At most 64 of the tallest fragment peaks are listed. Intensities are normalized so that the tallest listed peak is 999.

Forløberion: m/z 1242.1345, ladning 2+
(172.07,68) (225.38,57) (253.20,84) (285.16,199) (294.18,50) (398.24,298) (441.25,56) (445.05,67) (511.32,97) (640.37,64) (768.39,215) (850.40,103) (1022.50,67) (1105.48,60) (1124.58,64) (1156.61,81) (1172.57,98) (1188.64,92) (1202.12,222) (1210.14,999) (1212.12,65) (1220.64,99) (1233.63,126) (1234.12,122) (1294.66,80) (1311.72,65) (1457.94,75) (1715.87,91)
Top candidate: (carb)-QLIIEASPM(ox)RLPGYSPETFFK (confidence 35%)
Peak annotations:
(172.07,68) [b1] (225.38,57) [?] (253.20,84) [?] (285.16,199) [b2] (294.18,50) [y2] (398.24,298) [b3] (441.25,56) [y3] (445.05,67) [?] (511.32,97) [b4] (640.37,64) [b5] (768.39,215) [y6] (850.40,103) [?] (1022.50,67) [?] (1105.48,60) [?] (1124.58,64) [?] (1156.61,81) [y20^2] (1172.57,98) [y10] (1188.64,92) [?] (1202.12,222) [?] (1210.14,999) [parent-64^2] (1212.12,65) [?] (1220.64,99) [?] (1233.63,126) [parent-17^2] (1234.12,122) [?] (1294.66,80) [?] (1311.72,65) [b11] (1457.94,75) [?] (1715.87,91) [b15]

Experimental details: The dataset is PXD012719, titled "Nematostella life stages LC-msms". Sample: Nematostella vectensis. Enzyme used for proteolysis: trypsin. Acquired on Q Exactive with HCD.